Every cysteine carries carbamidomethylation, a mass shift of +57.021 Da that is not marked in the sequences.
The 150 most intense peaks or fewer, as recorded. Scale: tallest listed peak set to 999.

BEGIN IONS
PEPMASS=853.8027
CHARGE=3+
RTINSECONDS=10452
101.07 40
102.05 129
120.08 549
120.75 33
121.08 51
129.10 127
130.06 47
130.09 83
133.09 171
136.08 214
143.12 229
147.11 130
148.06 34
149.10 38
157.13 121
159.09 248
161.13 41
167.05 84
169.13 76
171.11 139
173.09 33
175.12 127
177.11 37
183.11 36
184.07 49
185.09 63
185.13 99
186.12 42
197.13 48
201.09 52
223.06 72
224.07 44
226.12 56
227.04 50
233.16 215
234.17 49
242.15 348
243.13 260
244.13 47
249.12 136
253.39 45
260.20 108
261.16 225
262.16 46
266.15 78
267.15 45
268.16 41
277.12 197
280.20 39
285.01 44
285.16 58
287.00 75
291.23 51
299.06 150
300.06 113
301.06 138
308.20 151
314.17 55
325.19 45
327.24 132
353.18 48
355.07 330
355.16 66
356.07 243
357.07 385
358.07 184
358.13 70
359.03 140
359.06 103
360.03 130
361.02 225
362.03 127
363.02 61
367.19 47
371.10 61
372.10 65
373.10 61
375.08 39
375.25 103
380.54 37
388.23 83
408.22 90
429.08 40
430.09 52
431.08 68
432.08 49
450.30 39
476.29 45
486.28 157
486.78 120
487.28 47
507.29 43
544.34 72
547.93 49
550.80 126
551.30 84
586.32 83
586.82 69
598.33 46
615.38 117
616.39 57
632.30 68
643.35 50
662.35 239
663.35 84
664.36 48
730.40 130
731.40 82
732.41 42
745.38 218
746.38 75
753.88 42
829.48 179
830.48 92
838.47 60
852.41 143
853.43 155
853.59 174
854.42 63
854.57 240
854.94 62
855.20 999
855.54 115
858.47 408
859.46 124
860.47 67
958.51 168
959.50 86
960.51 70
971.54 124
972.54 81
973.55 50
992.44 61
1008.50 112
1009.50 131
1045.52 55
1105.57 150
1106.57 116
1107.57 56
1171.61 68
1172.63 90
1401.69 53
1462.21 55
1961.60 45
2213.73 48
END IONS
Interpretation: GIPPLPAGEPVLEAIFEVDANGILK
Posterior probability: 90%
Formula: C119H191N27O35 | Error: -5.2 ppm | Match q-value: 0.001 | Protein: non-chaperonin molecular chaperone ATPase (DASC09_016830, A0AAV5QHV0) | Residues: 464-488
Peak labels: [(102.05, "imm E"), (120.08, "imm F"), (121.08, "imm F iso1"), (129.10, "y1-H2O"), (130.09, "y1-NH3"), (143.12, "a2"), (147.11, "y1"), (171.11, "b2"), (226.12, "int. PAG"), (260.20, "y2"), (268.16, "b3"), (285.16, "int. NGI"), (308.20, "y6 2+"), (314.17, "int. LEA"), (355.16, "int. PAGE"), (358.13, "int. DANG"), (476.29, "int. PPLPA"), (544.34, "y5"), (615.38, "y6"), (616.39, "y6 iso1"), (730.40, "y7"), (731.40, "y7 iso1"), (732.41, "y7 iso2"), (829.48, "y8"), (830.48, "y8 iso1"), (958.51, "y9"), (959.50, "y9 iso1"), (960.51, "y9 iso2"), (1105.57, "y10"), (1106.57, "y10 iso1"), (1107.57, "y10 iso2"), (1401.69, "y13-NH3")]

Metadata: The material is from Saccharomycopsis capsularis. The study asks whether the conserved tRNA-Leu(CAG) gene in Saccharomycopsis yeasts, which translate CUG as serine, contributes to translation, particularly during sporulation. This dataset covers a tRNA-Leu(CAG) deletion strain of S. capsularis grown under sporulation conditions, analysed by shotgun proteomics to check how CUG codons are translated. Cells scraped from YM agar after 24 days; Preomics iST lysis, LysC/trypsin digestion, optional iST fractionation; C18 nanoLC (60 or 180 min gradient) on Q Exactive, data-dependent top-12 HCD. The sample was digested using trypsin. Spectra from Q Exactive, fragmentation method HCD.